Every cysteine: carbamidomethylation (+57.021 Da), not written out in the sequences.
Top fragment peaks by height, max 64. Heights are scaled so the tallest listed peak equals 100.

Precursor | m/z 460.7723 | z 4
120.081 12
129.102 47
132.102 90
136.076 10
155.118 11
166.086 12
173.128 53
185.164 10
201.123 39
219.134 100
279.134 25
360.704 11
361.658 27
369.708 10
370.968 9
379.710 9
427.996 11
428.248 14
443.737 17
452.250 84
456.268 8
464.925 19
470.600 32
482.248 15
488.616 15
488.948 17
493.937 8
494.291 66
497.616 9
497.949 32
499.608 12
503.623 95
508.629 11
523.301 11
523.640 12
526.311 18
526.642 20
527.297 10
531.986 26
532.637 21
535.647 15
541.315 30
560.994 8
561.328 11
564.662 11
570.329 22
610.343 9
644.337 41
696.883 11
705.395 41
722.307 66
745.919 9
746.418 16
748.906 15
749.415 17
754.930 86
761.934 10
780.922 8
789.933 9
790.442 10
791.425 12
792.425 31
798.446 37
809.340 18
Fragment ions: {"132.102": "y1 +L", "219.134": "y2 +S", "705.395": "b12 2+", "470.600": "b12 3+", "754.930": "b13 2+ +V", "503.623": "b13 3+", "541.315": "b14 3+ +I", "570.329": "b15 3+ +S", "201.123": "y2-H2O", "696.883": "b12-NH3 2+", "745.919": "b13-H2O 2+", "746.418": "b13-NH3 2+", "456.268": "precursor-H2O 4+", "428.248": "QVIS internal"}
Candidates: {"APRKGKEKKEEQVISL": 0.90}
Elemental formula: C80H142N24O25
Monoisotopic mass: 1839.0578 Da
Cleavages seen: 4 of 15
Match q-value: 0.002
Taxon: Homo sapiens
Measured neutral mass: 1839.060 Da

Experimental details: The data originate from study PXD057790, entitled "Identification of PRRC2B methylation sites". Derived from Homo sapiens. Sample conditions: strain: HEK 293T; extract: chymotrypsin digest. The digesting enzyme was chymotrypsin. The instrument in this experiment was Q Exactive; ions were fragmented by HCD.